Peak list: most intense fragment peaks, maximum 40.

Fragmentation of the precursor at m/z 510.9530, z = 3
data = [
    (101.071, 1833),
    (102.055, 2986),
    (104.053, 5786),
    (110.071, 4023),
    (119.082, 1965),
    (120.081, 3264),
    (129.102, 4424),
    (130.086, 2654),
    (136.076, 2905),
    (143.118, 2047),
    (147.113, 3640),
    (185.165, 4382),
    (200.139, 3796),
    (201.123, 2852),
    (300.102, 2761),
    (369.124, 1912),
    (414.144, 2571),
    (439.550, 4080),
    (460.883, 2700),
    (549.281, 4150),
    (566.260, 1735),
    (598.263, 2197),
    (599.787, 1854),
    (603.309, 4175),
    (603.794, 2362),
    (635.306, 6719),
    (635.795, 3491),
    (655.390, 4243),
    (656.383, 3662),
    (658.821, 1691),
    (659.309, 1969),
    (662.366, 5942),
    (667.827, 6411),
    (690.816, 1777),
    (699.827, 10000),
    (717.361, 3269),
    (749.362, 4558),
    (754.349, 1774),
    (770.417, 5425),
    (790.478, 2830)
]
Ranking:
1) GIRLSENVIDRMK: 0.90
Share of listed intensity explained: 26%
Bonds covered: 4 of 12
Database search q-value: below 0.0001
Protein match: MICOS complex subunit Mic19 (Chchd3, Q9CRB9)
Measured neutral mass: 1529.837 Da
Ions assigned:
- immonium E, 102.055
- immonium M, 104.053
- y1-18, 129.102
- y1-17, 130.086
- a2, 143.118
- y1, 147.113
- y4, 549.281
- y5, 662.366
- b7, 770.417

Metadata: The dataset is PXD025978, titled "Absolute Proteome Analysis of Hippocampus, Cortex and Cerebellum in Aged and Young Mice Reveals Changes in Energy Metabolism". The biological material was derived from Mus musculus. Sample conditions: strain: C57BL/10J; extract: SDS lysate, MED FASP LysC and trypsin digest. Digestion of the proteins employed trypsin. These are HCD spectra acquired on Q Exactive HF.